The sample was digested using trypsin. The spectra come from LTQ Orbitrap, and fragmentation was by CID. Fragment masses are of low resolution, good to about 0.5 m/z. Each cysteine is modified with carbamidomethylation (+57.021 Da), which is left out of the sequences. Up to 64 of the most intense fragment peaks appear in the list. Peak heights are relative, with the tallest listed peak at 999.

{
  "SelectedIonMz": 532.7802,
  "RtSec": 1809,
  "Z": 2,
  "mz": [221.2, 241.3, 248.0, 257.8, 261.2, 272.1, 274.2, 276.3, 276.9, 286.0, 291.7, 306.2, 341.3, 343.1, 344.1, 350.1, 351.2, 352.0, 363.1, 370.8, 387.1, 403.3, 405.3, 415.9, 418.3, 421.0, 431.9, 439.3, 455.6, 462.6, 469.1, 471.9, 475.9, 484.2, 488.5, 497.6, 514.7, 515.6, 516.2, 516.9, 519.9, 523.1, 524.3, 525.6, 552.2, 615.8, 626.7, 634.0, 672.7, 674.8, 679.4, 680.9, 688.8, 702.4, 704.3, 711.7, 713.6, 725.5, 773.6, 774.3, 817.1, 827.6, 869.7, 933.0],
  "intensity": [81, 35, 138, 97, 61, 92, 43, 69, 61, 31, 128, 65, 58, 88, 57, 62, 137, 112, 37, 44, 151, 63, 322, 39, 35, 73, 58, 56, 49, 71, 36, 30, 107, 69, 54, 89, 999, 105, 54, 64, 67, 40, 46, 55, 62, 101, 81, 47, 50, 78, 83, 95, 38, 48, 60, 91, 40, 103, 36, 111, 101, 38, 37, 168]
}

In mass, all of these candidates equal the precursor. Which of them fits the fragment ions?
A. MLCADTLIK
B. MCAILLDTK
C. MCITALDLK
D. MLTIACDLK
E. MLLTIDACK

The answer is B. A count of matched b and y ions gives 3 for A, 10 for B, 6 for C, 1 for D and 1 for E.

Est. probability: 95%
Peak identities:
ion	m/z
y2	248.0
b2	291.7
y7^2+	387.1
y4 or b4	475.9
b7	817.1
y8	933.0